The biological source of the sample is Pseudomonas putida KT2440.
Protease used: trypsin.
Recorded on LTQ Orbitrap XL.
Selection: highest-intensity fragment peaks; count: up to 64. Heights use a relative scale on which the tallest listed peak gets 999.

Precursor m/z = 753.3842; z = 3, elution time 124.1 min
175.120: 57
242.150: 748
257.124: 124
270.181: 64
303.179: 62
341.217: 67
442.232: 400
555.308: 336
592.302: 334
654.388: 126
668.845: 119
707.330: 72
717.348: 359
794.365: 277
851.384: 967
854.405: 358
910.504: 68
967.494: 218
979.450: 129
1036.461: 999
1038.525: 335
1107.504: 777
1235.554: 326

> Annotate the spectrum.
y(1) (175.120) | y(5) (592.302) | y(6) (707.330) | y(7) (794.365) | y(8) (851.384) | y(9) (979.450) | y(10) (1036.461) | y(11) (1107.504) | y(12) (1235.554) | b(2) (242.150) | b(4) (442.232) | b(5) (555.308) | b(6) (654.388) | b(8) (910.504) | internal-QQ (257.124)

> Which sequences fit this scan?
LQEAIVQQLQAGQGSDTSQTR - 0.99
Likely also present: GIVAQALHGDLEQR, charge 2, m/z 753.91; its peaks: b(3) (270.181) | y(2) (303.179) | b(4) (341.217) | y(6) (717.348) | y(8) (967.494) | y(9) (1038.525)